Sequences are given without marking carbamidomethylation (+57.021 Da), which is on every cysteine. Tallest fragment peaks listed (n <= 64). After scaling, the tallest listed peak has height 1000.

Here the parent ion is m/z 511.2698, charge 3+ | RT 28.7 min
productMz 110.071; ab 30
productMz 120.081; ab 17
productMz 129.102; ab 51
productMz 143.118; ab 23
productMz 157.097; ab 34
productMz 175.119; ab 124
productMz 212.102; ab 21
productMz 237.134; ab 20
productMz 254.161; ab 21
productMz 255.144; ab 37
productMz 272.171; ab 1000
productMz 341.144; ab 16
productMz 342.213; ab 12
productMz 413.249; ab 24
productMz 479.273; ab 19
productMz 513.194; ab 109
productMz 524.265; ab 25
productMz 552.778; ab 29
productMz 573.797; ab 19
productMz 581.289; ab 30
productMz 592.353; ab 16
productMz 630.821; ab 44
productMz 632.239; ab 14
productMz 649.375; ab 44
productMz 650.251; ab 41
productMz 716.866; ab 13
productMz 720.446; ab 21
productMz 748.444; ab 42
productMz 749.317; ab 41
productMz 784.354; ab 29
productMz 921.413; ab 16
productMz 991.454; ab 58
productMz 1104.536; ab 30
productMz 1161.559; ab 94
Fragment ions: 175.119: y1 | 272.171: y2 | 784.354: y7 | 921.413: y8 | 716.866: y12++ | 157.097: b2 | 748.444: b6 | 630.821: b11++ | 254.161: y2-H2O | 255.144: y2-NH3 | 129.102: a2 | 720.446: a6 | 212.102: internal PN | 237.134: internal VH | 341.144: internal PNE | 342.213: internal K[GG]V | 413.249: internal GLK[GG] | 479.273: internal K[GG]VH | 513.194: internal PNEGD | 592.353: internal LK[GG]VH | 110.071: H immonium
Peptide: VGLK[GG]VHPNEGDPR (confidence 99%)
Modified residues: a diglycine remnant of ubiquitin on K4 | Elemental formula: C65H106N22O21 | Precursor error: -1.8 ppm | Explained intensity: 79% | From protein: E3 ubiquitin-protein ligase UBR2 (Ubr2, Q6WKZ8) | Precursor neutral mass: 1530.788 Da | Order taken from the database: L3-V5, P7-D11

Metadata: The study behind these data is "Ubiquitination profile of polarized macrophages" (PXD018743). Sample from Mus musculus. Recorded for this sample: material: macrophages; treatment: interleukin-4; extract: K-ε-GG ubiquitin remnant peptide enrichment. Digestion enzyme: trypsin. Note that the data were acquired on Q Exactive with HCD fragmentation.